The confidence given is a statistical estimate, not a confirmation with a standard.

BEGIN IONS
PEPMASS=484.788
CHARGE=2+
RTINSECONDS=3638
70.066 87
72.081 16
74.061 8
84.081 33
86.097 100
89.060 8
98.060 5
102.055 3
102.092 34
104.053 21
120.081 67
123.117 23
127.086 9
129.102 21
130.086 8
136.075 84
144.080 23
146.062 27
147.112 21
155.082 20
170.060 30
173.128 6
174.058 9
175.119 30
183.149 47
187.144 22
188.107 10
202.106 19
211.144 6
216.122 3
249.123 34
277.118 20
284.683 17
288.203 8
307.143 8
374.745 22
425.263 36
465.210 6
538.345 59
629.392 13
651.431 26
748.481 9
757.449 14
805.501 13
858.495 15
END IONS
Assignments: 175.119 is y1 +R; 288.203 is y2 +L; 425.263 is y3 +H; 538.345 is y4 +L; 651.431 is y5 +L; 748.481 is y6 +P; 374.745 is y6 2+; 805.501 is y7 +G; 127.086 is internal GP-CO; 155.082 is internal GP; 183.149 is internal PL-CO; 211.144 is internal PL; 70.066 is P immonium; 86.097 is L/I immonium; 136.075 is Y immonium
What it could be:
- YGPLLHLR (prob. 75%)
- YGPILHLR (prob. 20%)
These differ only by I and L, which have the same mass.

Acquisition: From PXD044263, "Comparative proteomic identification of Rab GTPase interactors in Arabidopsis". The biological source of the sample is Arabidopsis thaliana. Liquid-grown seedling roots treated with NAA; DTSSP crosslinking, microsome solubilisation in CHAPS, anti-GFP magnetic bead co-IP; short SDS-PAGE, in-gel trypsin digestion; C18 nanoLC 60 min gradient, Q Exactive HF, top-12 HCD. The sample: strain: Col-0; material: roots; treatment: naphthyl acetic acid; dose: 5 µM; time: 3 days after treatment (17 days growth); medium: 0.3x Murashige and Skoog, 1% sucrose, liquid; extract: anti-GFP co-immunoprecipitation of crosslinked microsomes. Digestion was done with trypsin.